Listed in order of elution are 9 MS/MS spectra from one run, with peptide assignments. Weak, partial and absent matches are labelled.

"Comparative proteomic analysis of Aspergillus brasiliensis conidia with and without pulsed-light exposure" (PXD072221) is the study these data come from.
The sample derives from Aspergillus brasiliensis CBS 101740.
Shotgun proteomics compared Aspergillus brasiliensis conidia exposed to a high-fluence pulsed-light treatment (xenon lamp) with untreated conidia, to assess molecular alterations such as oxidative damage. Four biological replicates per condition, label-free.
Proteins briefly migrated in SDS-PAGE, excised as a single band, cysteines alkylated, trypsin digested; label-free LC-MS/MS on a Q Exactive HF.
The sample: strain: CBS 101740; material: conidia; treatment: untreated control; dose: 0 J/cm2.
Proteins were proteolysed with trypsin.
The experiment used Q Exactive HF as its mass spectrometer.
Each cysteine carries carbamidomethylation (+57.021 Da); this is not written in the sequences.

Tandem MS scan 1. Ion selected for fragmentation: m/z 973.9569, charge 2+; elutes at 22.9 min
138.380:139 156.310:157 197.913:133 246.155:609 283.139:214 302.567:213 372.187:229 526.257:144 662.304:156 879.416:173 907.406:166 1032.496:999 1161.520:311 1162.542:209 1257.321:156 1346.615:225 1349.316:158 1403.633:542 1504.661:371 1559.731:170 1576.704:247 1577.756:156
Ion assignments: [(246.155, "y2+ +AR"), (662.304, "y6+"), (1032.496, "y10+"), (1161.520, "y11+ +E"), (1346.615, "y13+ +GQ"), (1403.633, "y14+ +G"), (1504.661, "y15+ +T"), (372.187, "b4+"), (283.139, "b3-H2O+"), (526.257, "b6-H2O+")]
Possible identities: {"ATQAATGGQEPSSVSDVDAR": "90%"}
Calculated monoisotopic mass: 1945.8977 Da; Intensity explained: 65%; Protein: Uncharacterized protein (ASPBRDRAFT_119451, A0A1L9USW0); Measured neutral mass: 1945.899 Da; Peptide ends: one end was not made by the enzyme

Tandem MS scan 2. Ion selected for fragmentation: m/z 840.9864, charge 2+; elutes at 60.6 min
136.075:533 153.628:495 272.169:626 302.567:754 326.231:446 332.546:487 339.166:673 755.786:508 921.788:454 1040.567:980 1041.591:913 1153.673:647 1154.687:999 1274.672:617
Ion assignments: [(272.169, "y2+ +PR"), (1040.567, "y10+"), (1153.673, "y11+ +I"), (339.166, "b3-NH3+")]
Possible identities: {"QLNAVISQQIGGVVPR selected as M+2": "60%"}
Measured neutral mass: 1679.958 Da (M+2 peak)

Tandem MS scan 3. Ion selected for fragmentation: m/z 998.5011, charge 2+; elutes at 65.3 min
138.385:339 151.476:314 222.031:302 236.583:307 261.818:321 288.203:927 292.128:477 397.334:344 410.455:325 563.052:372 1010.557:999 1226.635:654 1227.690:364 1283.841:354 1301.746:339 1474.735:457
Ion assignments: [(288.203, "y2+ +LR"), (1010.557, "y9+"), (1226.635, "y11+ +DT"), (1474.735, "y13+ +TF"), (292.128, "int. YQ")]
Possible identities: {"SAYQATFDTPVLSNPDLR selected as M+1": "60%"}
Measured neutral mass: 1994.988 Da (M+1 peak)

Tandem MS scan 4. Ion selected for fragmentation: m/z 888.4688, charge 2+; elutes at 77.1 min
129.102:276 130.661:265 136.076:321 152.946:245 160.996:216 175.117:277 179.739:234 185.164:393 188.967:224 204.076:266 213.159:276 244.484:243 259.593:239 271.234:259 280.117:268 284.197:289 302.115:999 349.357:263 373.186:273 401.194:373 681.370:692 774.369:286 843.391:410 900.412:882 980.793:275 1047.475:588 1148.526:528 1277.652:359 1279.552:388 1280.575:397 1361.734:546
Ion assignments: [(175.117, "y1+ +R"), (843.391, "y8+"), (900.412, "y9+ +G"), (1047.475, "y10+ +F"), (1148.526, "y11+ +T"), (1279.552, "y12+ +M"), (213.159, "b2+ +VI"), (185.164, "a2+"), (284.197, "int. ILG")]
Possible identities: {"VILGLMTFGPNEAEGAR selected as M+1": "90%"}
Calculated monoisotopic mass: 1773.9084 Da; Intensity explained: 35%; Protein: NADP-dependent oxidoreductase domain-containing protein (ASPBRDRAFT_28791, A0A1L9UPB6); Measured neutral mass: 1774.923 Da (M+1 peak)

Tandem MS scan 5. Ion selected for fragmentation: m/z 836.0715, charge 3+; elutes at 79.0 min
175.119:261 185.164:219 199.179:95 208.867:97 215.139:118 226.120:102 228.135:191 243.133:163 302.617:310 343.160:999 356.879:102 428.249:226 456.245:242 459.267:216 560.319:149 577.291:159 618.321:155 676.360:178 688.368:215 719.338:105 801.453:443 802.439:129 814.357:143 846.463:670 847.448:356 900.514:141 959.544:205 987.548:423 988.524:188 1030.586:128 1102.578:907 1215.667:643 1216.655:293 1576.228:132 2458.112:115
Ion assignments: [(175.119, "y1+ +R"), (577.291, "y5+"), (676.360, "y6+ +V"), (846.463, "y8+ +GL"), (959.544, "y9+ +I"), (1030.586, "y10+ +A"), (814.357, "b7+")]
Possible identities: {"ALENQEEPGLCSM[Oxidation]AIGLVSDISR selected as M+1": "75%", "ALENQEEP[Oxidation]GLCSMAIGLVSDISR selected as M+1": "15%"}
These differ only in where the modification sits.
Protein: Importin-95 (ASPBRDRAFT_27253, A0A1L9UR95); Measured neutral mass: 2505.193 Da (M+1 peak)

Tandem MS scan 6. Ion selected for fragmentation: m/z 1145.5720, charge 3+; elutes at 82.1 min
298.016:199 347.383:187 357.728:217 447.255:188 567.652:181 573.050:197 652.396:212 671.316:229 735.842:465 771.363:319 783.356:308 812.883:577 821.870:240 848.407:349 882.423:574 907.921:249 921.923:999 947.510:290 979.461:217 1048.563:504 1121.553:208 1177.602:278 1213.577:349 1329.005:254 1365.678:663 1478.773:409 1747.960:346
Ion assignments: [(447.255, "y5+"), (947.510, "y10+"), (1048.563, "y11+ +T"), (1177.602, "y12+ +E"), (1365.678, "y14+ +ST"), (1478.773, "y15+ +L"), (783.356, "b7+"), (882.423, "b8+ +V"), (1213.577, "b11+ +SML"), (671.316, "b12++ +Q"), (735.842, "b13++ +E"), (771.363, "b14++ +A"), (921.923, "b17++ +TAE"), (812.883, "b15-H2O++"), (848.407, "b16-H2O++")]
Possible identities: {"RGETHMAVSMLQEATAEILSTETSATQLSAAAK selected as M+1": "90%"}
Calculated monoisotopic mass: 3432.6865 Da; Intensity explained: 71%; Protein: Nephrocystin 3-like N-terminal domain-containing protein (ASPBRDRAFT_211648, A0A1L9U3L0); Measured neutral mass: 3433.694 Da (M+1 peak)

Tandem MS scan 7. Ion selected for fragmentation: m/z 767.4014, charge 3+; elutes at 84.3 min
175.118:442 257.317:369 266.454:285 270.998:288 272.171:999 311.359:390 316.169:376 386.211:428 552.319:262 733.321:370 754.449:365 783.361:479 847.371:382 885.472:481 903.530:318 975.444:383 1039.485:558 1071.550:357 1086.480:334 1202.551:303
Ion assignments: [(175.118, "y1+ +R"), (272.171, "y2+ +P"), (386.211, "y3+ +N"), (733.321, "y6+ +EAM[Oxidation]"), (847.371, "y7+ +N"), (975.444, "y8+ +Q"), (1202.551, "y10+ +VQ"), (754.449, "b8+"), (885.472, "b9+ +M"), (1039.485, "y9-CH4SO+"), (1086.480, "y9-NH3+"), (552.319, "b6-H2O+"), (316.169, "int. LAM")]
Possible identities: {"QGALISLAMVLVQQNEAM[Oxidation]NPR selected as M+1": "90%"}
Calculated monoisotopic mass: 2298.1824 Da; Intensity explained: 70%; Protein: 26S proteasome regulatory subunit RPN2 (ASPBRDRAFT_605661, A0A1L9UHK3); Measured neutral mass: 2299.182 Da (M+1 peak)

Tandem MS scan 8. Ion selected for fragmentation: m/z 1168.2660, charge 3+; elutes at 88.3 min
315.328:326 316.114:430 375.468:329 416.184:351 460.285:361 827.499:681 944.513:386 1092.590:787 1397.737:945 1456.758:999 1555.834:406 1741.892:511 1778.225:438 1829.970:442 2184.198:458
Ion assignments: [(827.499, "y7+"), (1456.758, "y13+"), (1555.834, "y14+ +V"), (2184.198, "y20+"), (1092.590, "y20++"), (316.114, "b3+ +DAE")]
Possible identities: {"DAEVTSWTQN[Deamidated]ALPYIAAIVGDEEAKPIVETLR selected as M+2": "40%", "DAEVTSWTQ[Deamidated]NALPYIAAIVGDEEAKPIVETLR selected as M+2": "10%", "DAEVTSWTQNALPYIAAIVGDEEAKPIVETLR selected as M+3": "5%"}
The 1 Da shift has two readings: isotope or deamidation.
Measured neutral mass: 3501.776 Da (M+2 peak)

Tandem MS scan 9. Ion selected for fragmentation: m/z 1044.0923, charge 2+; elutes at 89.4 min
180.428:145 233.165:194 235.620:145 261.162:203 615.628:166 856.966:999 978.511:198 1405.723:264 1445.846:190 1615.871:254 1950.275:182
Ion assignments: [(978.511, "y8+"), (1405.723, "y13+"), (1615.871, "y15+ +PI"), (856.966, "y16++ +P"), (261.162, "b2+ +IF"), (233.165, "a2+")]
Possible identities: {"IFLPPIGGLTVYIFGPPER selected as M+1": "90%"}
Calculated monoisotopic mass: 2085.1663 Da; Intensity explained: 72%; Protein: Aldolase (ASPBRDRAFT_134899, A0A1L9U838); Measured neutral mass: 2086.170 Da (M+1 peak)